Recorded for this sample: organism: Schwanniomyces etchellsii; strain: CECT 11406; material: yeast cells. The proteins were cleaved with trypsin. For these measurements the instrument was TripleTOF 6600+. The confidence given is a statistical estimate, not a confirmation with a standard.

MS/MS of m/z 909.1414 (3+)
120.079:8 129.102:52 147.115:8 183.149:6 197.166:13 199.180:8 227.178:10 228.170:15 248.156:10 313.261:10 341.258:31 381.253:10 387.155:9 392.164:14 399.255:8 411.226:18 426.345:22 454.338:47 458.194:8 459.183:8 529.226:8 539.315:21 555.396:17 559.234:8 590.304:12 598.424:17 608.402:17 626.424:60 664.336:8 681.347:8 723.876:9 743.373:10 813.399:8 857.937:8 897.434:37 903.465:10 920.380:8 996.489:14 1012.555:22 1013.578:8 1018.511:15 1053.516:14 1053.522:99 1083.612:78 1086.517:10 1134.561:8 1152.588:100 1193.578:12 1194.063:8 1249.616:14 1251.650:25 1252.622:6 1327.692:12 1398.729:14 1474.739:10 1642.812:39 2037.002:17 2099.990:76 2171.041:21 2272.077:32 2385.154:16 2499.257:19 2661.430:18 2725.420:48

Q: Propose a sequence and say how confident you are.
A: KVIITAPSSDAPM(+15.99)FVVGVNEDKYTK
P(correct): 99%

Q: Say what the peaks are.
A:
120.079,immonium F
129.102,y1-H2O
147.115,y1
228.170,b2
248.156,y2
313.261,a3
341.258,b3
392.164,int(PM(+15.99)F)
411.226,y3
426.345,a4
454.338,b4
539.315,y4
555.396,b5
590.304,int(PM(+15.99)FVV)
598.424,a6
608.402,b6-H2O
626.424,b6
813.399,y14-NH3^2+
897.434,y7
903.465,parent-NH3^3+
996.489,y8
1012.555,b10
1053.522,y9
1083.612,b11
1134.561,y10-H2O
1152.588,y10
1249.616,y23^2+
1251.650,y11
1327.692,b13
1398.729,y12
1474.739,b14
1642.812,y14
2099.990,y19
2171.041,y20
2272.077,y21
2385.154,y22
2725.420,parent